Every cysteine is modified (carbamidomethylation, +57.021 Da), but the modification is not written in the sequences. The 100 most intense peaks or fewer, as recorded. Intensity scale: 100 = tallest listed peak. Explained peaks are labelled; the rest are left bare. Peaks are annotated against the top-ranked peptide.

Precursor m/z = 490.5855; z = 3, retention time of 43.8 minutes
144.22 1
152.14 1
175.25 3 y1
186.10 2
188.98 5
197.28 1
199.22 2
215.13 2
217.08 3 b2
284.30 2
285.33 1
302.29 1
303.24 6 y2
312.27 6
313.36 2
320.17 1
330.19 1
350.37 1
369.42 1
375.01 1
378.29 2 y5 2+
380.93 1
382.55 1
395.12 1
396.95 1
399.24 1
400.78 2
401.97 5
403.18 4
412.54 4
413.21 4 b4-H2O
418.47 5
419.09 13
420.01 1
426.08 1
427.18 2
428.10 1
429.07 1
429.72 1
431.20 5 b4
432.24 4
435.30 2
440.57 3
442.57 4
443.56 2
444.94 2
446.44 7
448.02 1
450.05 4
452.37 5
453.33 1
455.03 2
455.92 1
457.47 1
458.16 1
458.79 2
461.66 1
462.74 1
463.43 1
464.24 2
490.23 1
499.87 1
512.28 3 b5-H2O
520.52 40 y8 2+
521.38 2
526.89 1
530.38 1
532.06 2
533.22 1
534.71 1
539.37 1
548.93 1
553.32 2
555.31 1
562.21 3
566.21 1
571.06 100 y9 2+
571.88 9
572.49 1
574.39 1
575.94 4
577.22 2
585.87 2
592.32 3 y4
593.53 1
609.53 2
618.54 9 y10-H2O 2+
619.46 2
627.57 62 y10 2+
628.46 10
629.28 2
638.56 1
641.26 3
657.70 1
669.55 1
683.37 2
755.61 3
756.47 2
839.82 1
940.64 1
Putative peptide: DTLTVGKYCEKR
Reliability: near certain
Other contenders: nothing close
Mods: only the fixed ones | Molecular formula: C62H104N18O21S | Theoretical neutral mass: 1468.7344 Da | Bond coverage: 7 of 11 | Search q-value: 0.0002 | Source protein: Probable clathrin heavy chain (chc1, Q10161) | Measured neutral mass: 1468.735 Da | Order taken from the database: D1-T2, V5-K7, C9-E10

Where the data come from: The analysed material came from Schizosaccharomyces pombe OY26. Cells lysed in RIPA with protease inhibitors, short in-gel run on 4-12% Bis-Tris gel, reduction/alkylation, in-gel digestion (AspN or GluC, 16 h), C18 StageTip desalting; nanoLC C18 110 min gradient, Orbitrap Elite, top-20 CID in ion trap. Experimental condition: strain: oy26; material: whole cell lysate; extract: in-gel digest with AspN. Enzyme: Asp-N. MS2 spectra: CID, acquired on LTQ Orbitrap Elite. The fragment scans are low resolution (about ±0.5 m/z).